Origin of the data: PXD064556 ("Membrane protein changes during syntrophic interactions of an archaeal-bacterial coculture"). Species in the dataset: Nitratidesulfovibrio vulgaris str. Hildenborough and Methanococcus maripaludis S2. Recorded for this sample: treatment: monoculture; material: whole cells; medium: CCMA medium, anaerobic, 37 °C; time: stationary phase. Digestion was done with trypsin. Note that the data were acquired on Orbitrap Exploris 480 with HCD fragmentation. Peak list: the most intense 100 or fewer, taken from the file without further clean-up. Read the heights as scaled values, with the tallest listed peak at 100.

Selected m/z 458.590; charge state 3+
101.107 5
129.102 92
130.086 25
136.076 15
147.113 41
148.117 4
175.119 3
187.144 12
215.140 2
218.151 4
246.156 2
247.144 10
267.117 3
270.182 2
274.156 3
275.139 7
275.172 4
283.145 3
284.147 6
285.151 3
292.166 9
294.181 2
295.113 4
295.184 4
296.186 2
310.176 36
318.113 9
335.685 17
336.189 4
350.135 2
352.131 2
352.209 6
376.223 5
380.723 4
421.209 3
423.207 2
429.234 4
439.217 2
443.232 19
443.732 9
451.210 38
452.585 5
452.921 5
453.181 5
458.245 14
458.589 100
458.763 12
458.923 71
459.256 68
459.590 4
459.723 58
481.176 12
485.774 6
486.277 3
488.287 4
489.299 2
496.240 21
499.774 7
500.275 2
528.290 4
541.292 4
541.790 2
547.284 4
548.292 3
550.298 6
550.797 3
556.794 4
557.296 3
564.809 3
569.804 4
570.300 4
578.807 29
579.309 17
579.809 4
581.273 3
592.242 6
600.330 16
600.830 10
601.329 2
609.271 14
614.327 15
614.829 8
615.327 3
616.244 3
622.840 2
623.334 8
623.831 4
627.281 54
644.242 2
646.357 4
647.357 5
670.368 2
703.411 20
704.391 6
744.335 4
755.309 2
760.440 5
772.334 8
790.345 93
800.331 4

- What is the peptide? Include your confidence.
  RRLEDSQITGAK
ID confidence: confident

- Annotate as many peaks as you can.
    458.589 precursor+++
  129.102 y1-H2O
  458.923 precursor+++ M+1
  459.256 precursor+++ M+2
  147.113 y1
  578.807 b10++
  130.086 y1-NH3
  443.232 b7++
  335.685 b5++
  579.309 b10++ M+1
  600.330 y6-NH3
  614.327 b11++
  443.732 b7++ M+1
  614.829 b11++ M+1
  499.774 b8++
  550.298 b9++
  704.391 y7
  452.921 precursor-H2O+++ M+1
  101.107 Imm-K
  376.223 y4
  452.585 precursor-H2O+++
  579.809 b10++ M+2
  569.804 b10-H2O++
  541.292 b9-H2O++
  336.189 b5++ M+1
  148.117 y1 M+1
  275.172 y3
  218.151 y2
  459.590 precursor+++ M+3
  615.327 b11++ M+2
  550.797 b9++ M+1
  541.790 b9-H2O++ M+1
  489.299 y5
  500.275 b8++ M+1
  670.368 b5
  601.329 y6-NH3 M+1

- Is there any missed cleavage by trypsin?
  Total missed: 2 (after R1 and R2).

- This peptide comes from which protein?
  LysR family member (MMP0033, Q6M184, Methanococcus maripaludis), residues 255 to 266.

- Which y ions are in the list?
  y1, y2, y3, y4, y5 and y7.

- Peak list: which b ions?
  b5, b7, b8, b9, b10 and b11.